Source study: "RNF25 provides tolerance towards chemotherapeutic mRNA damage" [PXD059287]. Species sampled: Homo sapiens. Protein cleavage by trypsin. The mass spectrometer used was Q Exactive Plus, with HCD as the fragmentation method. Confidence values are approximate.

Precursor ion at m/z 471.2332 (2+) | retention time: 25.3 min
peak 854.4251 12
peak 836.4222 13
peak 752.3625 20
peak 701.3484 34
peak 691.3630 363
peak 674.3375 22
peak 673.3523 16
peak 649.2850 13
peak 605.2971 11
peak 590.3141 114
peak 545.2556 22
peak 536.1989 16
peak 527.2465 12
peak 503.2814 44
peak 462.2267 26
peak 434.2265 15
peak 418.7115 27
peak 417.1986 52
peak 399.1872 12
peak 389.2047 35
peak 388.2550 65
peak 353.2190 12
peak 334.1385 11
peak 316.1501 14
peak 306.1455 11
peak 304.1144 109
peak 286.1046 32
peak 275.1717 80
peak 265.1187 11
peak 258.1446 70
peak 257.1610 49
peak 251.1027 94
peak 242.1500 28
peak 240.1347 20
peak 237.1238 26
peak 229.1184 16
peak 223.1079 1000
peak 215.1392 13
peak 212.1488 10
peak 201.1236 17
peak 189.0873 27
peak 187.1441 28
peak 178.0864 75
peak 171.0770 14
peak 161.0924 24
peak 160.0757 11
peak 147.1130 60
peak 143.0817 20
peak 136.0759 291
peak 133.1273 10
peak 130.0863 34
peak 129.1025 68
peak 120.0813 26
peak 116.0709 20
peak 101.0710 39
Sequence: SYTSDLQK
Match confidence: firm
Close rivals: n/a
Mods: none
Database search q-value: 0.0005
From protein: LIM domain only protein 7 (LMO7, Q8WWI1)
Fragment annotation: 101.0710: immonium Q, 129.1025: y1-H2O, 130.0863: y1-NH3, 136.0759: immonium Y, 147.1130: y1, 161.0924: internal TS-CO, 171.0770: internal TS-H2O, 189.0873: internal TS, 201.1236: internal DL-CO, 223.1079: a2, 229.1184: internal DL, 237.1238: internal YT-CO, 242.1500: internal LQ, 251.1027: b2, 257.1610: y2-H2O, 258.1446: y2-NH3, 265.1187: internal YT, 275.1717: y2, 286.1046: internal TSD-H2O, 304.1144: internal TSD, 316.1501: internal SDL, 334.1385: b3-H2O, 388.2550: y3, 417.1986: internal TSDL, 418.7115: y7-H2O²⁺, 462.2267: precursor-H2O²⁺, 503.2814: y4, 536.1989: b5-H2O, 590.3141: y5, 649.2850: b6-H2O, 673.3523: y6-H2O, 674.3375: y6-NH3, 691.3630: y6, 836.4222: y7-H2O, 854.4251: y7